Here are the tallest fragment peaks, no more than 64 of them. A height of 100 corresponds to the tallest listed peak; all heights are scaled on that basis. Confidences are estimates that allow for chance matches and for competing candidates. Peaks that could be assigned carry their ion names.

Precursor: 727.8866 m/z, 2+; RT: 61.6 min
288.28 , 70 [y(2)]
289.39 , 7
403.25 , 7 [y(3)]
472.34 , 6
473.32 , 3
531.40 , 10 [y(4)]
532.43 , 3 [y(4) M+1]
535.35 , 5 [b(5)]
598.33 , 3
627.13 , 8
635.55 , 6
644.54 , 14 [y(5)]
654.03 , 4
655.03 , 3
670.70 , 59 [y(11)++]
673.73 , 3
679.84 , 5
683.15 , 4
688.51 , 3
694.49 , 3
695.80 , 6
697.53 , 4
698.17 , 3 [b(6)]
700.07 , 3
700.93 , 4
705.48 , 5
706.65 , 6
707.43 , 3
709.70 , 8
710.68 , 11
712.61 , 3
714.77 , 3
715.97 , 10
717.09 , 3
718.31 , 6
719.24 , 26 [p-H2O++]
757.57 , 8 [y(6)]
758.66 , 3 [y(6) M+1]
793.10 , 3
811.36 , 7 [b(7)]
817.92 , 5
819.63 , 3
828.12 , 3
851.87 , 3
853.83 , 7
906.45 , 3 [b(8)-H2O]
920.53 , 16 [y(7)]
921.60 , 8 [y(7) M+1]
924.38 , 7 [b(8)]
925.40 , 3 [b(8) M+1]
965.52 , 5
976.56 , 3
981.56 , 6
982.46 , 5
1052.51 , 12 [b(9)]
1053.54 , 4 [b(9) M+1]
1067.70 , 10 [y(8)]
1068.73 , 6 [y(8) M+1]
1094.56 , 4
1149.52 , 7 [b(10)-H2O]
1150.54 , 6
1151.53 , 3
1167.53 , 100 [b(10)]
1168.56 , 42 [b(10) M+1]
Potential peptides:
#1 DSGQFYLIKDLR (prob. 99%)
Molecular formula: C66H103N17O20 | Mass error: +1.5 ppm | Measured neutral mass: 1453.759 Da | Order not shown by the fragments: S2-Q4, L11-R12

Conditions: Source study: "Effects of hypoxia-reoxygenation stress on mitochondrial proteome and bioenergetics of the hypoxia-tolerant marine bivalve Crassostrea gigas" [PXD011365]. The sample was prepared from Magallana gigas. Sample conditions: material: gill mitochondria. Proteins were cut into peptides with trypsin. For these spectra the fragmentation method was CID. Fragments were measured at unit resolution, so match them within 0.5 m/z.